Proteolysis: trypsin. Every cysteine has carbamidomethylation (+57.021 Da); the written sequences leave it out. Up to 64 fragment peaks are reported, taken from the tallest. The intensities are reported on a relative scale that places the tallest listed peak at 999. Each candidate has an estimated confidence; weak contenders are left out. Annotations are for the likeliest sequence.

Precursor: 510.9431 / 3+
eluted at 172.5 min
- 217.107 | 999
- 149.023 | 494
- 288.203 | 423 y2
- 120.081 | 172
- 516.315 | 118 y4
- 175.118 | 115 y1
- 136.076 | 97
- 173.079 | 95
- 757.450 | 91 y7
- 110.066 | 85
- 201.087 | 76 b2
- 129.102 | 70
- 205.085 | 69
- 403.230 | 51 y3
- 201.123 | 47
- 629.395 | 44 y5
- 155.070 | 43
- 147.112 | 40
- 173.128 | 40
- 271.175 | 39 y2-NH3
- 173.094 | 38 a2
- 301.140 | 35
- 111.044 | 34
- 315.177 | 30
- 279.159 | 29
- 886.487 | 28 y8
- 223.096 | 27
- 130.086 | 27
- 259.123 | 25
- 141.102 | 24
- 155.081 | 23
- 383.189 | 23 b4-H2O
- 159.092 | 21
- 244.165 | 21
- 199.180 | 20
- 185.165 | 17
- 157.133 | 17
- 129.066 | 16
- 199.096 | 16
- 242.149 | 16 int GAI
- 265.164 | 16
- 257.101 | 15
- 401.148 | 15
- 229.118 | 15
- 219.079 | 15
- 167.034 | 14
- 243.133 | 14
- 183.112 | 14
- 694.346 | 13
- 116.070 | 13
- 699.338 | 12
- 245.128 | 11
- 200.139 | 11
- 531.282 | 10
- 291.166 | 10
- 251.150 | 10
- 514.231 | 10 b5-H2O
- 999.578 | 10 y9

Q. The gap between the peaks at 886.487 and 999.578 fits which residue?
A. A difference of 113.091 is observed; it matches leucine or isoleucine (L/I), residue mass 113.084.

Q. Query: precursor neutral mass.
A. 1529.807 Da [(m/z − 1.00728) × 3].

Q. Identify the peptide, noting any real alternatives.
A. AEISMLEGAILDIR
Est. probability: 99%
Also possible: none close

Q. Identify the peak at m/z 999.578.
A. What appears at m/z 999.578 is y9, namely the last 9 residues (LEGAILDIR), charge 1+.